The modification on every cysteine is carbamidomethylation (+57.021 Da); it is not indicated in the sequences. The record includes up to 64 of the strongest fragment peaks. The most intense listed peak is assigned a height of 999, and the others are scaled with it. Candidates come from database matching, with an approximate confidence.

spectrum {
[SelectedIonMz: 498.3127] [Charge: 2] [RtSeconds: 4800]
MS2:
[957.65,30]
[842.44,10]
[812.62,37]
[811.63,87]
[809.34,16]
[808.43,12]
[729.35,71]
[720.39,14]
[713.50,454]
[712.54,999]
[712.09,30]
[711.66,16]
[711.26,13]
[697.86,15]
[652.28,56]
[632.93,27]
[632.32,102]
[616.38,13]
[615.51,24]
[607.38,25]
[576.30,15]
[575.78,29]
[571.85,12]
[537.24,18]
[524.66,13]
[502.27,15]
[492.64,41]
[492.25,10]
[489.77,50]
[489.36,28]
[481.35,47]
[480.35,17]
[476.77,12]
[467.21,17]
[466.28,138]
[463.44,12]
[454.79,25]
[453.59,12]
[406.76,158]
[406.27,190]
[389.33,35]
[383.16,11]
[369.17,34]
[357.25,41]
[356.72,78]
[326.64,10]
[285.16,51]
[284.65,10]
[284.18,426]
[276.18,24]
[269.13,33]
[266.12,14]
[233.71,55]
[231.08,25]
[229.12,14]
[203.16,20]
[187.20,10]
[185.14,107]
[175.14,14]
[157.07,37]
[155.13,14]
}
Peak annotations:
| m/z | ion |
|---|---|
| 276.18 | y2 +TR |
| 389.33 | y3 +L |
| 615.51 | y5 +LL |
| 712.54 | y6 +P |
| 356.72 | y6²⁺ |
| 811.63 | y7 +V |
| 406.27 | y7²⁺ |
| 454.79 | y8²⁺ +P |
| 185.14 | b2 +SP |
| 284.18 | b3 +V |
| 607.38 | b6 +PLL |
| 466.28 | a5 |
| 489.36 | p-H2O²⁺ |
| 616.38 | y5 M+1 |
| 713.50 | y6 M+1 |
| 812.62 | y7 M+1 |
Peptide candidates: {"SPVPLLLTR": "99%"}
Modifications: none; Theoretical neutral mass: 994.6175 Da; Share of listed intensity explained: 68%; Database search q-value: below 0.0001; Source protein: Autophagy-related protein 9 (AB1Y20_008658, A0AB34ITV7); Position in protein: 309-317; Species: Prymnesium parvum; Observed mass: 994.611 Da

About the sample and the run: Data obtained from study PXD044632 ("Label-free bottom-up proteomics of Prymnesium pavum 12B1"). Organism of origin: Prymnesium parvum. Digestion: trypsin. Fragment spectra were generated by CID and measured on Orbitrap Fusion. Fragment tolerance: 0.5 m/z.